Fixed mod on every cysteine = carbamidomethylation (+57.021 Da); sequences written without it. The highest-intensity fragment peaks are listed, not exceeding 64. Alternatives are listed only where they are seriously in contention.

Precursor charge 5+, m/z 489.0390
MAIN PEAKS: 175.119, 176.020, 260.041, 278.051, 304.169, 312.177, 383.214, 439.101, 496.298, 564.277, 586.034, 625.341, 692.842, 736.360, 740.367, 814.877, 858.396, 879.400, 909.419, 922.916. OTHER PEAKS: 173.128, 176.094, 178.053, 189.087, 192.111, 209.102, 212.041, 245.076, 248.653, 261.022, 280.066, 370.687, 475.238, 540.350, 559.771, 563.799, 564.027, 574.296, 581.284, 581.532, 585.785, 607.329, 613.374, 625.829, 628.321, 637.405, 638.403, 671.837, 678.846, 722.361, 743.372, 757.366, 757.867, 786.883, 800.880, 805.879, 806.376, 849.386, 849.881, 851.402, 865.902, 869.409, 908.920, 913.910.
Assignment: TSGTRATSLGRPEEEEDELAHR
How sure: 90%
Other candidates: n/a
Calculated mass: 2440.1579 Da
Precursor mass error: +0.3 ppm
Bonds covered: 10 of 21
Species: Homo sapiens
Observed mass: 2440.159 Da
Order not shown by the fragments: T1-S2, G3-A6, T7-E14
Peak labels: y1 = 175.12; b2 = 189.09; y3^2 = 192.11; y4^2 = 248.65; y5-18^2 = 304.17; y2 = 312.18; y6^2 = 370.69; y3 = 383.21; y4 = 496.30; b6 = 574.30; y5-18 = 607.33; y5 = 625.34; b14^2 = 722.36; y6 = 740.37; b15^2 = 786.88; b16^2 = 851.40; y7 = 869.41; b17^2 = 908.92; b17^2 iso1 = 909.42

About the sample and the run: Species listed for the study: Homo sapiens and Mus musculus. Cleavage enzyme: trypsin. Analysis was carried out on Q Exactive.